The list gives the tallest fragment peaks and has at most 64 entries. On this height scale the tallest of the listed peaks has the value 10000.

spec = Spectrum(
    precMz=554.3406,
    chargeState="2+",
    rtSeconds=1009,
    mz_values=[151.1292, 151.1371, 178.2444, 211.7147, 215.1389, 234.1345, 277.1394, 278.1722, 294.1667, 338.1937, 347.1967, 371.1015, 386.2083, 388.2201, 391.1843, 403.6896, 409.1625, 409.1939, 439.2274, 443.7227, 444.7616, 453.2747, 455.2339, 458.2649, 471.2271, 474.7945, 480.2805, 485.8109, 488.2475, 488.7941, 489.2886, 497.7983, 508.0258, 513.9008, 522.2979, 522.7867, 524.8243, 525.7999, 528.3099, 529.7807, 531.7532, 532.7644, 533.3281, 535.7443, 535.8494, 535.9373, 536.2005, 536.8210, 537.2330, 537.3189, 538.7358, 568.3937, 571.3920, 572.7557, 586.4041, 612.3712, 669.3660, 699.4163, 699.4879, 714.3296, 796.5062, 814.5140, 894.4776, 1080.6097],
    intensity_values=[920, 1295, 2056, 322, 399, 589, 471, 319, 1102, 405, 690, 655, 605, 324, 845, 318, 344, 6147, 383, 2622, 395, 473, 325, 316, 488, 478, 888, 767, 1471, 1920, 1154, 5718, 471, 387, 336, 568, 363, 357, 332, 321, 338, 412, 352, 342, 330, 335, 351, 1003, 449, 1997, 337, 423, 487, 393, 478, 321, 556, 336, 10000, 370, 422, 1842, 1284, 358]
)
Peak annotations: [(571.3920, "y(5)"), (699.4879, "y(6) +K"), (814.5140, "y(7) +D"), (485.8109, "y(8) 2+ +R"), (294.1667, "b(2) +HR"), (409.1939, "b(3) +D"), (347.1967, "b(5) 2+ +KR"), (453.2747, "b(7) 2+ +VL"), (488.7941, "b(8) 2+ +A"), (796.5062, "y(7)-H2O"), (277.1394, "b(2)-NH3"), (391.1843, "b(3)-H2O"), (338.1937, "b(5)-H2O 2+"), (388.2201, "b(6)-NH3 2+"), (444.7616, "b(7)-NH3 2+"), (480.2805, "b(8)-NH3 2+")]
Ranking:
  HRDKRVLAL - high
Calculated monoisotopic mass: 1106.6673 Da | Mass error: -0.6 ppm | Backbone bonds with an ion: 7 of 8 | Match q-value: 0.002 | Measured neutral mass: 1106.667 Da | Order not fixed by the main ion series: V6-L7

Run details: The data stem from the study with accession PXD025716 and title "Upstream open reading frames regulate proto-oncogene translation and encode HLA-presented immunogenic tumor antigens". The analysed material came from Homo sapiens. The peptides were analyzed without enzymatic digestion. Precursor fragmentation: CID.